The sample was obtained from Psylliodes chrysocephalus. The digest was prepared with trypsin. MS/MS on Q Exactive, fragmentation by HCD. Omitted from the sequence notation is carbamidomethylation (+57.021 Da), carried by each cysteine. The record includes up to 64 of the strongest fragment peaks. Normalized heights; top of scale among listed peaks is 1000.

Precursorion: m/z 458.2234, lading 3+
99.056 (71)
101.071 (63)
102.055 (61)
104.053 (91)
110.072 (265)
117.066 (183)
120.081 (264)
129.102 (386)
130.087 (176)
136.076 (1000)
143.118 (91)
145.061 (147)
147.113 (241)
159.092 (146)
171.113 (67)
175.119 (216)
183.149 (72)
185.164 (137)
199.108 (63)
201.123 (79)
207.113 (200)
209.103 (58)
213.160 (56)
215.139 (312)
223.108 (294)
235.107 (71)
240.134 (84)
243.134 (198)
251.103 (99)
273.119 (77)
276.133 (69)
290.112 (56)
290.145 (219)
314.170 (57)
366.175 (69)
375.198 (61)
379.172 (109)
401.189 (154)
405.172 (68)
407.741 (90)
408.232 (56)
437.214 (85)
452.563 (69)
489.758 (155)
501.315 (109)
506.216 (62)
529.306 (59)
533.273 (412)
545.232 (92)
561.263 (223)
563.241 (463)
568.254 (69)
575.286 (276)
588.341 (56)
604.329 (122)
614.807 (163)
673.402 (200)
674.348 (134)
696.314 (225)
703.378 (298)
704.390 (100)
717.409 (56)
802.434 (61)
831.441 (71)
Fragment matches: [(147.113, "y1 +K"), (575.286, "y5"), (703.378, "y6 +K"), (831.441, "y7 +Q"), (489.758, "y8^2+ +F"), (533.273, "y9^2+ +S"), (614.807, "y10^2+ +Y"), (145.061, "b2 +GS"), (129.102, "y1-H2O"), (130.087, "y1-NH3"), (290.112, "b3-H2O"), (117.066, "a2"), (101.071, "imm Q"), (102.055, "imm E"), (104.053, "imm M"), (120.081, "imm F"), (136.076, "imm Y")]
Best candidate: GSYSFQKPEAMK, 99%
Modified residues: none
Error: -0.7 ppm
Share of listed intensity explained: 41%
Backbone bonds with an ion: 7 of 11
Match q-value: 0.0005
Source protein: Amine oxidase (PSYICH_LOCUS12640, A0A9P0GFJ3)
Position in protein: 422-433
Organism: Psylliodes chrysocephalus
Observed mass: 1371.648 Da